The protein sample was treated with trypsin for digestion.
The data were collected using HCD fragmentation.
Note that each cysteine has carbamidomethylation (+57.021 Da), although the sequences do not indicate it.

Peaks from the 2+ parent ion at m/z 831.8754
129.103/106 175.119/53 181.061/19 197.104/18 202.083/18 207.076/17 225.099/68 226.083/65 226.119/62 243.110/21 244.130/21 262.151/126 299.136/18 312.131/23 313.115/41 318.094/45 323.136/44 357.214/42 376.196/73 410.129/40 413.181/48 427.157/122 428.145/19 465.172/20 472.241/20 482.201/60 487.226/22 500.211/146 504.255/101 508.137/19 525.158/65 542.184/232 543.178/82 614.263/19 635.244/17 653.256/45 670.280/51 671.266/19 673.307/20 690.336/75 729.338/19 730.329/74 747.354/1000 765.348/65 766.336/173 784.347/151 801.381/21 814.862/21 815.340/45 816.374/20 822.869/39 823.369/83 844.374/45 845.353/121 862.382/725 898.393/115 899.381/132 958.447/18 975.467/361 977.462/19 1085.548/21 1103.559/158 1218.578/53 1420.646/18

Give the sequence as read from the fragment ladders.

Precursor at m/z 831.8754 and 2+, hence neutral mass 1661.736 Da.

The y series is read from the C-terminus and starts from water plus a proton (19.018):
y1 175.119: +156.101 = R
y2 262.151: +87.032 = S
y3 376.196: +114.045 = N
y4 504.255: +128.059 = Q
y5 690.336: +186.081 = W
y6 747.354: +57.018 = G
y7 862.382: +115.028 = a mass that would fit D
y8 975.467: +113.085 = L/I
y9 1103.559: +128.092 = K
y10 1218.578: +115.019 = D
y12 1420.646: +202.068 = a mass that would fit A + M, or D + S
Taking the last y ion from MH+ leaves 242.10 = a mass that would fit N + Q

Start at 1.007 (a proton) and follow the b series from the N-terminus:
b2 243.110: +242.103 = a mass that would fit N + Q
b(n) 801.381: +558.271 = a gap, not read here

That gives <242.103><202.068>DKL<115.028>GWQNSR; these steps do not settle the rest. L = Leu or Ile.

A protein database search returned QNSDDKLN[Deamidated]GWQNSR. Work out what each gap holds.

242.103: QN, 242.102 by calculation
202.068: SD, 202.059 by calculation
115.028: N[Deamidated], 115.027 by calculation
The whole peptide comes to 1661.739 Da, against 1661.736 measured.

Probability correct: 0.99
Peak identities:
- y1, 175.119
- internal NS, 202.083
- b2-H2O, 225.099
- b2-NH3, 226.083
- b2, 243.110
- internal DK, 244.130
- y2, 262.151
- b3-H2O, 312.131
- b3-NH3, 313.115
- internal SDD, 318.094
- internal DKL, 357.214
- y3, 376.196
- b4-H2O, 427.157
- b4-NH3, 428.145
- internal DDKL, 472.241
- y4-NH3, 487.226
- y4, 504.255
- b5-H2O, 542.184
- b6-H2O, 670.280
- b6-NH3, 671.266
- y5-NH3, 673.307
- y5, 690.336
- y6-H2O, 729.338
- y6-NH3, 730.329
- y6, 747.354
- b7-NH3, 784.347
- b7, 801.381
- precursor-H2O^2+, 822.869
- precursor-NH3^2+, 823.369
- y7-H2O, 844.374
- y7-NH3, 845.353
- y7, 862.382
- b8-H2O, 898.393
- b8-NH3, 899.381
- y8-NH3, 958.447
- y8, 975.467
- y9-H2O, 1085.548
- y9, 1103.559
- y10, 1218.578
- y12, 1420.646